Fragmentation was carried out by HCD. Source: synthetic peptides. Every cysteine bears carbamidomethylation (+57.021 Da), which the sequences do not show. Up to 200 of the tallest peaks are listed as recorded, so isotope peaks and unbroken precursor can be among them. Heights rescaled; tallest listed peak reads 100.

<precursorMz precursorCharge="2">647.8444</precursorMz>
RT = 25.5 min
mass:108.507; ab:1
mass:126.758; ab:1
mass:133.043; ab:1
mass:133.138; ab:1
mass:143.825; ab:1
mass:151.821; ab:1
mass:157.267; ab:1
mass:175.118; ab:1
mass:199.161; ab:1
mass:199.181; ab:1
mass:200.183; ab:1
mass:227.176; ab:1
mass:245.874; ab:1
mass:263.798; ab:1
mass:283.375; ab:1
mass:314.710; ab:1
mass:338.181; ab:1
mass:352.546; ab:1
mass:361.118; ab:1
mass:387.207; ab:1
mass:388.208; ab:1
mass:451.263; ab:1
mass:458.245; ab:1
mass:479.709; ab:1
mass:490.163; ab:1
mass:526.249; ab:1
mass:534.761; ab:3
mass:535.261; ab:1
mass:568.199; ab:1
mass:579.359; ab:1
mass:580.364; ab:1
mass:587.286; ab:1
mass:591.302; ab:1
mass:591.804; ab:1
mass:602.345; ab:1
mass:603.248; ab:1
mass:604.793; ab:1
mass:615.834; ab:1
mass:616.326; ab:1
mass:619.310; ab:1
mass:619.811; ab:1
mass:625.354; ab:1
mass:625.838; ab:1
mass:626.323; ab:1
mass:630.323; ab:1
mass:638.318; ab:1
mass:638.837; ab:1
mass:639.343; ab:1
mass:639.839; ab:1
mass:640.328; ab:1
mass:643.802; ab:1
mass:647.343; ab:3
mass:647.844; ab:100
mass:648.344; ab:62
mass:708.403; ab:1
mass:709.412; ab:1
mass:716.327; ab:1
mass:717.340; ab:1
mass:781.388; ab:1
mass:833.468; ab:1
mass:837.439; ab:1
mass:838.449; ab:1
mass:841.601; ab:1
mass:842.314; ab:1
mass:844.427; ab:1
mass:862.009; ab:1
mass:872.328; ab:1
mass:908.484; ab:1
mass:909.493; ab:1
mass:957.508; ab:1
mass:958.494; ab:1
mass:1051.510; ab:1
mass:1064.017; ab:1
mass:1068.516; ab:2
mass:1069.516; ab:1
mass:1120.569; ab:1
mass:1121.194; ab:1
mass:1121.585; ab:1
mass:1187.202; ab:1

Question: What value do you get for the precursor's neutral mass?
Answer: Mass (neutral) 1293.674 Da, computed as (m/z − 1.00728) × 2.

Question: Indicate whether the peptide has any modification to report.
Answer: The answer is no.

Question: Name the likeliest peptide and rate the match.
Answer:
* IICAEEKLYR (confidence 0.99)

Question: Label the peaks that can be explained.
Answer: 175.118 is y1+ +R | 338.181 is y2+ +Y | 451.263 is y3+ +L | 579.359 is y4+ +K | 708.403 is y5+ +E | 837.439 is y6+ +E | 908.484 is y7+ +A | 1068.516 is y8+ +C | 534.761 is y8++ | 591.302 is y9++ +I | 227.176 is b2+ +II | 387.207 is b3+ +C | 458.245 is b4+ +A | 587.286 is b5+ +E | 716.327 is b6+ +E | 844.427 is b7+ +K | 957.508 is b8+ +L | 1120.569 is b9+ +Y | 526.249 is y8-NH3++ | 199.181 is a2+ | 638.837 is parent-H2O++ | 647.844 is parent++ | 361.118 is internal CAE | 490.163 is internal CAEE | 133.043 is C(cam) immonium | 200.183 is a2+ M+1 | 388.208 is b3+ M+1 | 535.261 is y8++ M+1 | 580.364 is y4+ M+1 | 591.804 is y9++ M+1 | 639.343 is parent-H2O++ M+1 | 639.839 is parent-H2O++ M+2 | 648.344 is parent++ M+1 | 709.412 is y5+ M+1 | 838.449 is y6+ M+1 | 909.493 is y7+ M+1 | 1069.516 is y8+ M+1

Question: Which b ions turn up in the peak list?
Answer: b2, b3, b4, b5, b6, b7, b8 and b9.

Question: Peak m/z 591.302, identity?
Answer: The peak at m/z 591.302 is the ion y9++, which here means the last 9 residues (ICAEEKLYR), charge 2+.

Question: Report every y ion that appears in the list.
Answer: y1, y2, y3, y4, y5, y6, y7, y8 and y9.